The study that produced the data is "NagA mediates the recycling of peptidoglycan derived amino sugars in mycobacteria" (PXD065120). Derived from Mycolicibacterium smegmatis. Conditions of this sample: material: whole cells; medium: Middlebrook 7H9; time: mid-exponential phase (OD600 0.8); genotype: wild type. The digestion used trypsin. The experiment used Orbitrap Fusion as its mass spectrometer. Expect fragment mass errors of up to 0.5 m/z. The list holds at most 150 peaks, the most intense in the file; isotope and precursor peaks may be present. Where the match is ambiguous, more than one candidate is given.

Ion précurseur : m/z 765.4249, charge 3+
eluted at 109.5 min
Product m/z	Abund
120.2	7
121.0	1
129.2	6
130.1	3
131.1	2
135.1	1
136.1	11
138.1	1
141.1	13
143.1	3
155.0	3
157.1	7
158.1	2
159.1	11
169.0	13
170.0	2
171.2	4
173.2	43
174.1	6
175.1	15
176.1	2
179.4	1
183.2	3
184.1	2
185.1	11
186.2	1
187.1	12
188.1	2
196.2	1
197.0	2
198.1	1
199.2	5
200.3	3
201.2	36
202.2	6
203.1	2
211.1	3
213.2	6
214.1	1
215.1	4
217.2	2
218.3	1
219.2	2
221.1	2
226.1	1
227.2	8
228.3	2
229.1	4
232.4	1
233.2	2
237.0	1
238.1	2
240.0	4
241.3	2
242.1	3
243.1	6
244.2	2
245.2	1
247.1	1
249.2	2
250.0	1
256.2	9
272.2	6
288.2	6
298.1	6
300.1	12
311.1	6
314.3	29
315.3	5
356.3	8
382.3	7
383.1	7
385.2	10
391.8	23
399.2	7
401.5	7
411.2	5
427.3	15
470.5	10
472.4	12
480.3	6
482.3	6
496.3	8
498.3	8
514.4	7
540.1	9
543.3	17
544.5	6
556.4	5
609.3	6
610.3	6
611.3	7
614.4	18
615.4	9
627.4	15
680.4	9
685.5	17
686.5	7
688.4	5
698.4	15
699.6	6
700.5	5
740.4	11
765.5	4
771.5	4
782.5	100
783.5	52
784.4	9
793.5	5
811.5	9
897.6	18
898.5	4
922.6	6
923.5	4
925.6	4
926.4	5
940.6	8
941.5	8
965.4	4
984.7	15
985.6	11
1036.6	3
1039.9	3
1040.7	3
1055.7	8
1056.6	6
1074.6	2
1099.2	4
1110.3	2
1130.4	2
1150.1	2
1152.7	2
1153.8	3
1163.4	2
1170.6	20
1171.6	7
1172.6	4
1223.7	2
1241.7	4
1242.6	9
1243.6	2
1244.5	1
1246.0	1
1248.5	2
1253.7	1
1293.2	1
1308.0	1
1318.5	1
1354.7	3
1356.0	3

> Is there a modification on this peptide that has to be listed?
None.

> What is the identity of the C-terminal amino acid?
R = arginine.

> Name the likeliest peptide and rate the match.
TVLLAEALELADASDPAAAALLR
Certainty: firm

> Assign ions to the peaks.
157.1 → y1-H2O
173.2 → a2
175.1 → y1
201.2 → b2
288.2 → y2
314.3 → b3
391.8 → y8^2
427.3 → b4
472.4 → y4
480.3 → b5-H2O
498.3 → b5
543.3 → y5
544.5 → y5 isotope
609.3 → b6-H2O
614.4 → y6
615.4 → y6 isotope
627.4 → b6
680.4 → b7-H2O
685.5 → y7
686.5 → y7 isotope
698.4 → b7
782.5 → y8
783.5 → y8 isotope
793.5 → b8-H2O
811.5 → b8
897.6 → y9
898.5 → y9 isotope
940.6 → b9
984.7 → y10
985.6 → y10 isotope
1055.7 → y11
1056.6 → y11 isotope
1170.6 → y12
1171.6 → y12 isotope
1241.7 → y13
1354.7 → y14

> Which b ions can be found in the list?
b2, b3, b4, b5, b6, b7, b8 and b9.

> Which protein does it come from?
Polyprenyl synthetase (MSMEG_4240, A0R029), residues 272 to 294 (shared; other genes: 1).

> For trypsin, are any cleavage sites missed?
It has none.

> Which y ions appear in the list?
y1, y2, y4, y5, y6, y7, y8, y9, y10, y11, y12, y13 and y14.